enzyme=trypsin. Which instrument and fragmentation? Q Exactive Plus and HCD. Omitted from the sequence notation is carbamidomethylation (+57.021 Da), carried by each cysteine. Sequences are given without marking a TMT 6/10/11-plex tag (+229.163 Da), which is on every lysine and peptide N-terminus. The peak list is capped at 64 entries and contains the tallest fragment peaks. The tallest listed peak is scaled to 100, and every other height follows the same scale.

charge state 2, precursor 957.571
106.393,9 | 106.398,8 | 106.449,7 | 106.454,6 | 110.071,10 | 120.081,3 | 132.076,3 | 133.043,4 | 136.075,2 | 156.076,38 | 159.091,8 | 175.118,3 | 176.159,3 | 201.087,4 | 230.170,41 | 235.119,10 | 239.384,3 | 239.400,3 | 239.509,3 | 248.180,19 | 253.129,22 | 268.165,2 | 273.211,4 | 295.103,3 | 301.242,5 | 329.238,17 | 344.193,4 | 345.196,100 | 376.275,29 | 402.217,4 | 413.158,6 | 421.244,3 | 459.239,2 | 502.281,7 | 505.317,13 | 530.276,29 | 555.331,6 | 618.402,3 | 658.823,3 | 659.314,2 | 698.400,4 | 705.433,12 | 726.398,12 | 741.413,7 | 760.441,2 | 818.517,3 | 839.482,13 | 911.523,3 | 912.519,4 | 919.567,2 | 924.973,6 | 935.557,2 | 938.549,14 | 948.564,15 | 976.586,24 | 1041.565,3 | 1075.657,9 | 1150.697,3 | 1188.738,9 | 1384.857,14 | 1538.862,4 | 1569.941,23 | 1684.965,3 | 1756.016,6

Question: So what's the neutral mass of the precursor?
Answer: Neutral mass: 1913.127 Da; formula: (m/z − 1.00728) × 2.

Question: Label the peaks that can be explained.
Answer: 376.275 -> y1, 505.317 -> y2, 618.402 -> y3, 705.433 -> y4, 818.517 -> y5, 919.567 -> y6, 976.586 -> y7, 1075.657 -> y8, 1188.738 -> y9, 1384.857 -> y11, 1569.941 -> y13, 345.196 -> b1, 402.217 -> b2, 530.276 -> b3, 726.398 -> b5, 839.482 -> b6, 938.549 -> b7, 1538.862 -> b13, 502.281 -> a3, 698.400 -> a5, 948.564 -> precursor-H2O^2, 230.170 -> whole tag

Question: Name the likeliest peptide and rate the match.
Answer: N(deam)GQPVLVGTISIEK
How sure: 99%

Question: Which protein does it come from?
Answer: Protein translocase subunit SecA (secA, A0A6P1ZP92), residues 430 to 443.

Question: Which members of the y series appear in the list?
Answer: y1, y2, y3, y4, y5, y6, y7, y8, y9, y11 and y13.